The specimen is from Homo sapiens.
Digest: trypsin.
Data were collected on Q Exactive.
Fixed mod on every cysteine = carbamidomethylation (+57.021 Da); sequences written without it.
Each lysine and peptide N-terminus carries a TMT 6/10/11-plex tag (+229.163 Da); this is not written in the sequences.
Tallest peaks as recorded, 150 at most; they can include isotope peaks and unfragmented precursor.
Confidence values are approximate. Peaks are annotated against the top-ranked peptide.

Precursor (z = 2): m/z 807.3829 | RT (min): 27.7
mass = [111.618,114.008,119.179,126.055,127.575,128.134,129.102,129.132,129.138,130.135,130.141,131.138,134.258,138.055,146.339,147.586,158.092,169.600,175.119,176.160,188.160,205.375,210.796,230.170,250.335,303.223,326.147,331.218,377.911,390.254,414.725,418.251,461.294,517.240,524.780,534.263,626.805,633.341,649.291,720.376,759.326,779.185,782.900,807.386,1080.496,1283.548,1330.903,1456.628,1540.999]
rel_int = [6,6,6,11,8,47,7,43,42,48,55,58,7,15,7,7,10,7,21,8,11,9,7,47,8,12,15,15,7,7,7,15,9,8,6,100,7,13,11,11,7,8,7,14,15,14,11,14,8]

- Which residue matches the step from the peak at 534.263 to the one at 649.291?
  They sit 115.028 apart, and that matches asparagine (N) with deamidation (residue mass 115.027).

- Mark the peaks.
  175.119 y1, 534.263 y5, 649.291 y6, 1283.548 y14, 331.218 b1, 418.251 b2, 633.341 b5, 720.376 b6, 1080.496 b10, 158.092 y1-NH3, 517.240 y5-NH3, 303.223 a1, 390.254 a2, 461.294 a3, 807.386 p++, 230.170 cleaved tag, 128.134 reporter, 129.132 reporter, 129.138 reporter, 130.135 reporter, 130.141 reporter, 131.138 reporter

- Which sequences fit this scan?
  TSAGSSSGTN(deam)SSGQR
Estimated confidence: 99%
Could also be: none close

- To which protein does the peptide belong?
  AF4/FMR2 family member 4 (AFF4, Q9UHB7), residues 136 to 150.

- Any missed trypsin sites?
  The peptide contains none.

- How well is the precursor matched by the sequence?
  m/z (calc) = 807.3819; error = +1.3 ppm.